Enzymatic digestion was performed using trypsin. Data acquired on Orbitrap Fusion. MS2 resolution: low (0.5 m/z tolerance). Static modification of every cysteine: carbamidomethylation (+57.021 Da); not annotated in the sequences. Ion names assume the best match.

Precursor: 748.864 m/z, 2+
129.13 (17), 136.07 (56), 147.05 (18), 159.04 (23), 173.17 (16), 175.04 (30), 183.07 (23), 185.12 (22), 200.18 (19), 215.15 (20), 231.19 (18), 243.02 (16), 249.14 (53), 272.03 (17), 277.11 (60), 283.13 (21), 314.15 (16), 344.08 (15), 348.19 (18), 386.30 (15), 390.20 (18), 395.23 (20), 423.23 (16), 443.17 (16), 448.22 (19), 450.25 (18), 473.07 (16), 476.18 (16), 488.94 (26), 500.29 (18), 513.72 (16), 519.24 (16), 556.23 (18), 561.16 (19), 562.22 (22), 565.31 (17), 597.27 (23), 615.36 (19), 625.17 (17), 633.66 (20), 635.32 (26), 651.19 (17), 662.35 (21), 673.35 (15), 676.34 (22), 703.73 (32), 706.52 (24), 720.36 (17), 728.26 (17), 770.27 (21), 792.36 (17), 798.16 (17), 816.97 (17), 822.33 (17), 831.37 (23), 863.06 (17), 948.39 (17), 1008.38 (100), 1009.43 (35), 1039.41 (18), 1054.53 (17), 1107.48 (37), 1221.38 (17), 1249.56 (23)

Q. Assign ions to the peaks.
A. y1 +R (175.04) | y4 +LCN (562.22) | y6 +ME (822.33) | y7²⁺ +E (476.18) | y8 +G (1008.38) | y9 +V (1107.48) | b2 +YL (277.11) | b3 +L (390.20) | a2 (249.14) | y8 13C (1009.43)

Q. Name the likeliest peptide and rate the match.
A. YLLVGEMELCNR
Reliability: 0.99

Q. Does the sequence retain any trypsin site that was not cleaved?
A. None were missed.

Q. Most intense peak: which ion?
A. m/z 1008.38 is y8: the last 8 residues (GEMELCNR), charge 1+.